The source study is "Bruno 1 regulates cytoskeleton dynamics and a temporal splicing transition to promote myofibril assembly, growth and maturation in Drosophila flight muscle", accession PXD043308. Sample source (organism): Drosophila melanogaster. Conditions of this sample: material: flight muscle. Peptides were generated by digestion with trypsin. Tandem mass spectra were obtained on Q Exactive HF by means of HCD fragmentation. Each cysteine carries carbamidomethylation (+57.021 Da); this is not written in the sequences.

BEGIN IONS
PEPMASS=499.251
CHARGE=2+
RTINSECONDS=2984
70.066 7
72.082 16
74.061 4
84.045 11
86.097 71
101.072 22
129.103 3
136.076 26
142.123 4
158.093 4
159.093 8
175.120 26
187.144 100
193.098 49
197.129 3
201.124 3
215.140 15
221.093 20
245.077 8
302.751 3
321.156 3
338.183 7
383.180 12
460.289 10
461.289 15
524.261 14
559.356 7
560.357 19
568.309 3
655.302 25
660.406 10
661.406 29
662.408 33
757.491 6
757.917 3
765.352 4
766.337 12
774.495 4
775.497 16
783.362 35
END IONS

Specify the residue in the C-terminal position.
It is arginine (R).

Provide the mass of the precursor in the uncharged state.
996.487 Da = 2 × (m/z − 1.00728).

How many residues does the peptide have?
The peptide has 7 residues.

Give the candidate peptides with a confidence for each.
TLQMWYR (confidence 0.99)

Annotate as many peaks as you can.
74.061,a(1)
84.045,imm. Q-NH3
86.097,imm. L/I
101.072,imm. Q
136.076,imm. Y
158.093,y(1)-NH3
159.093,imm. W
175.120,y(1)
187.144,a(2)
197.129,b(2)-H2O
215.140,b(2)
321.156,y(2)-NH3
338.183,y(2)
524.261,y(3)
655.302,y(4)
766.337,y(5)-NH3
783.362,y(5)

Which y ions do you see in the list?
y1, y2, y3, y4 and y5.